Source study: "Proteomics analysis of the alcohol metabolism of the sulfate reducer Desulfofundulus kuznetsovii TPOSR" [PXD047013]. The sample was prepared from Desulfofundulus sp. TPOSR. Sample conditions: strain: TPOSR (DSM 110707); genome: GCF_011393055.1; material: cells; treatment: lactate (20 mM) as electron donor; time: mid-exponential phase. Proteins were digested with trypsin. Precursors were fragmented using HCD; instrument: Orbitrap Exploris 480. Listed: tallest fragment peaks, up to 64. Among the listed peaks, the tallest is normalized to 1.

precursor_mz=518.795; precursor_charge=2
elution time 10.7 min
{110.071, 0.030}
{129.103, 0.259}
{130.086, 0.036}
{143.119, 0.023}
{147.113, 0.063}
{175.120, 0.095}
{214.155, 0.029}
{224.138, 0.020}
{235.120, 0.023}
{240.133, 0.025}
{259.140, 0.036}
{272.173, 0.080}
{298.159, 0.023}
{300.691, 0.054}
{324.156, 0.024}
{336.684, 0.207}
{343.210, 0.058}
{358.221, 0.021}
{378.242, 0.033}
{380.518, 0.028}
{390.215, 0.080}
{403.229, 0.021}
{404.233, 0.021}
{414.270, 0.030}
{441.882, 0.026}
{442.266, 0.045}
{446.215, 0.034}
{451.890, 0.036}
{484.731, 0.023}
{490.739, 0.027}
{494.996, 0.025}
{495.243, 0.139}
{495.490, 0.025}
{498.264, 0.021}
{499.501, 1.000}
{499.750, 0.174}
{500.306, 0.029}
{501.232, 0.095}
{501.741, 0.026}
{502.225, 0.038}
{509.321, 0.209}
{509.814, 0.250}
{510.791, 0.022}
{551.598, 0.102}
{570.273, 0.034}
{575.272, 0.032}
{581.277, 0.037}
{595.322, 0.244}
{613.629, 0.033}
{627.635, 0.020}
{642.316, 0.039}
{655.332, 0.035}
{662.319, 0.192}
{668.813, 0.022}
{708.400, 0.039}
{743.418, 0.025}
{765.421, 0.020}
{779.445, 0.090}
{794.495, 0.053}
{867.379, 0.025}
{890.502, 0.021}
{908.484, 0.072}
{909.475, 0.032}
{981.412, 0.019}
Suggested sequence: KEALPPEPR
How sure: 0.99
PTMs: none | Bonds covered: 7 of 8 | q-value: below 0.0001 | Residues the ladder does not order: P6-E7
Peak annotations:
{110.071, 0.030} = unassigned
{129.103, 0.259} = unassigned
{130.086, 0.036} = unassigned
{143.119, 0.023} = unassigned
{147.113, 0.063} = unassigned
{175.120, 0.095} = y1
{214.155, 0.029} = unassigned
{224.138, 0.020} = unassigned
{235.120, 0.023} = unassigned
{240.133, 0.025} = b2-H2O
{259.140, 0.036} = unassigned
{272.173, 0.080} = y2
{298.159, 0.023} = y5++
{300.691, 0.054} = unassigned
{324.156, 0.024} = unassigned
{336.684, 0.207} = unassigned
{343.210, 0.058} = unassigned
{358.221, 0.021} = unassigned
{378.242, 0.033} = unassigned
{380.518, 0.028} = unassigned
{390.215, 0.080} = unassigned
{403.229, 0.021} = unassigned
{404.233, 0.021} = unassigned
{414.270, 0.030} = a4
{441.882, 0.026} = unassigned
{442.266, 0.045} = b4
{446.215, 0.034} = unassigned
{451.890, 0.036} = unassigned
{484.731, 0.023} = unassigned
{490.739, 0.027} = unassigned
{494.996, 0.025} = unassigned
{495.243, 0.139} = unassigned
{495.490, 0.025} = unassigned
{498.264, 0.021} = y4
{499.501, 1.000} = unassigned
{499.750, 0.174} = unassigned
{500.306, 0.029} = unassigned
{501.232, 0.095} = unassigned
{501.741, 0.026} = unassigned
{502.225, 0.038} = unassigned
{509.321, 0.209} = unassigned
{509.814, 0.250} = unassigned
{510.791, 0.022} = unassigned
{551.598, 0.102} = unassigned
{570.273, 0.034} = unassigned
{575.272, 0.032} = unassigned
{581.277, 0.037} = unassigned
{595.322, 0.244} = y5
{613.629, 0.033} = unassigned
{627.635, 0.020} = unassigned
{642.316, 0.039} = unassigned
{655.332, 0.035} = unassigned
{662.319, 0.192} = unassigned
{668.813, 0.022} = unassigned
{708.400, 0.039} = y6
{743.418, 0.025} = unassigned
{765.421, 0.020} = b7
{779.445, 0.090} = y7
{794.495, 0.053} = unassigned
{867.379, 0.025} = unassigned
{890.502, 0.021} = unassigned
{908.484, 0.072} = y8
{909.475, 0.032} = unassigned
{981.412, 0.019} = unassigned